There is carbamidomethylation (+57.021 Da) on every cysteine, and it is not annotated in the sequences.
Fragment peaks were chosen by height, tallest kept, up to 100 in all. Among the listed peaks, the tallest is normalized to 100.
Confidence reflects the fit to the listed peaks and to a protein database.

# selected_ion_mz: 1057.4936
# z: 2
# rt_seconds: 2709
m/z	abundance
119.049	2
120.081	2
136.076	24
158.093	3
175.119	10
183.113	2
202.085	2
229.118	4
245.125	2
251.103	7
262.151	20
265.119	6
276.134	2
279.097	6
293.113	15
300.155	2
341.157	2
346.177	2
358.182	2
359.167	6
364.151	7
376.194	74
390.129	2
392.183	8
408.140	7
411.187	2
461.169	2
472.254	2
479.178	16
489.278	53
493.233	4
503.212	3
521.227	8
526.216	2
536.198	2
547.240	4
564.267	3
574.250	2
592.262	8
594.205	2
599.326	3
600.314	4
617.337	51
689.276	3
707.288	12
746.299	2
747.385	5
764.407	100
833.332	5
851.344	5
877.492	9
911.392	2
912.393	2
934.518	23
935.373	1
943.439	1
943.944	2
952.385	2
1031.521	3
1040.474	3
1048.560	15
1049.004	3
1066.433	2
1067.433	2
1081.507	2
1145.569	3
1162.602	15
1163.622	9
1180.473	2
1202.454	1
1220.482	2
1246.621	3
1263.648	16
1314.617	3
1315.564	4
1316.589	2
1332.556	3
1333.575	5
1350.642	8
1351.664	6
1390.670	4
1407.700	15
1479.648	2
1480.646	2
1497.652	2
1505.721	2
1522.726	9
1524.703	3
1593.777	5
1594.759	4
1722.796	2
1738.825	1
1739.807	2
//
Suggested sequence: LDYEADGSTNNGIFQINSR (confidence 0.99)
Modifications: none
Chemical formula: C89H136N26O34
Explained intensity: 87%
From protein: Sperm acrosome membrane-associated protein 3 (SPACA3, Q8IXA5)
Position in protein: 130-148
Observed mass: 2112.973 Da
Order not shown by the fragments: L1-D2, G7-S8
Peak labels: 120.08 -> imm(F), 136.08 -> imm(Y), 158.09 -> y1-NH3+, 175.12 -> y1+, 229.12 -> b2+, 245.13 -> y2-NH3+, 251.10 -> int. DY-CO, 262.15 -> y2+, 265.12 -> int. YE-CO, 276.13 -> int. FQ, 279.10 -> int. DY, 293.11 -> int. YE, 358.18 -> y3-H2O+, 359.17 -> y3-NH3+, 364.15 -> int. YEA, 376.19 -> y3+, 390.13 -> int. DYE-H2O, 392.18 -> b3+, 408.14 -> int. DYE, 472.25 -> y4-NH3+, 479.18 -> int. DYEA, 489.28 -> y4+, 493.23 -> a4+, 503.21 -> b4-H2O+, 521.23 -> b4+, 564.27 -> a5+, 574.25 -> b5-H2O+, 592.26 -> b5+, 599.33 -> y5-H2O+, 600.31 -> y5-NH3+, 617.34 -> y5+, 689.28 -> b6-H2O+, 707.29 -> b6+, 746.30 -> b7-H2O+, 747.39 -> y6-NH3+, 764.41 -> y6+, 833.33 -> b8-H2O+, 851.34 -> b8+, 877.49 -> y7+, 934.52 -> y8+, 943.44 -> y17++, 943.94 -> y17++ M+1, 952.39 -> b9+, 1031.52 -> y9-NH3+, 1048.56 -> y9+, 1066.43 -> b10+, 1067.43 -> b10+ M+1, 1145.57 -> y10-NH3+, 1162.60 -> y10+, 1180.47 -> b11+, 1220.48 -> b12-NH3+, 1246.62 -> y11-NH3+, 1263.65 -> y11+, 1390.67 -> y13-NH3+, 1407.70 -> y13+, 1479.65 -> b14-H2O+, 1480.65 -> b14-H2O+ M+1, 1497.65 -> b14+, 1522.73 -> y14+, 1593.78 -> y15+, 1722.80 -> y16+

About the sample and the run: Sample origin: Homo sapiens. The peptide ions were fragmented by HCD.